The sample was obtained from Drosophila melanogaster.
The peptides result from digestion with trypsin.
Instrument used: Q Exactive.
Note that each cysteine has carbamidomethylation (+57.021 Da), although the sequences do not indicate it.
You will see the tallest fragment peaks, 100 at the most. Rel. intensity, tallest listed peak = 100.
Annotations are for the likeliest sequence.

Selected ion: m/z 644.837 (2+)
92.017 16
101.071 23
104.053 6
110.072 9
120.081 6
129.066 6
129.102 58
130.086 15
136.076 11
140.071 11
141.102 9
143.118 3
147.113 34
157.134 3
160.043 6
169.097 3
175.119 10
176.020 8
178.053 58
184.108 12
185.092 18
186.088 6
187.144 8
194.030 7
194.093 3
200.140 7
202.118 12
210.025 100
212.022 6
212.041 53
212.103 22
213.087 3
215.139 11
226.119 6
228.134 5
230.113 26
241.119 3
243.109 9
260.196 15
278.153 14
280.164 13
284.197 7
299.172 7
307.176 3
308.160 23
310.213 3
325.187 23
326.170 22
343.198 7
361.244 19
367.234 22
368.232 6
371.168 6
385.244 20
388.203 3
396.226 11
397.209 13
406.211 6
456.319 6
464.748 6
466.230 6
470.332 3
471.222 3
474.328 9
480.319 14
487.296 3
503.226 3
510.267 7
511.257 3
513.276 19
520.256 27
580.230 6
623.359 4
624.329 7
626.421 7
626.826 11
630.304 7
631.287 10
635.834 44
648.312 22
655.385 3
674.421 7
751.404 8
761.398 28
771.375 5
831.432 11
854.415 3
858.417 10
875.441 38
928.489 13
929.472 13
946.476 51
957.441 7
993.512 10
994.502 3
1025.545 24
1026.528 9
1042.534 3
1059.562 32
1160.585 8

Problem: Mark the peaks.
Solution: a1 = 101.07 | imm. M = 104.05 | y1-H2O = 129.10 | y1-NH3 = 130.09 | y1 = 147.11 | a2 = 202.12 | b2-H2O = 212.10 | b2-NH3 = 213.09 | b2 = 230.11 | y2 = 278.15 | internal LAN = 299.17 | b3-H2O = 325.19 | b3-NH3 = 326.17 | b3 = 343.20 | internal QNQ = 371.17 | y3-H2O = 388.20 | b4-H2O = 396.23 | b4-NH3 = 397.21 | y3 = 406.21 | y4-NH3 = 503.23 | b5-H2O = 510.27 | y4 = 520.26 | b6-NH3 = 624.33 | y5-NH3 = 631.29 | p-H2O 2+ = 635.83 | y5 = 648.31 | b7-H2O = 751.40 | y6 = 761.40 | y7-NH3 = 858.42 | y7 = 875.44 | y8 = 946.48 | b9-H2O = 993.51 | b9-NH3 = 994.50 | y9-NH3 = 1042.53 | y9 = 1059.56

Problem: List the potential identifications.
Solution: QTLANLQNQMK (99%)

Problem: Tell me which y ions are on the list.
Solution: y1, y2, y3, y4, y5, y6, y7, y8 and y9.

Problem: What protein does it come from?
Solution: GH01188p (Dmel\CG5886, Q9VBL3), residues 379 to 389.

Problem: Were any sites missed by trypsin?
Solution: None present.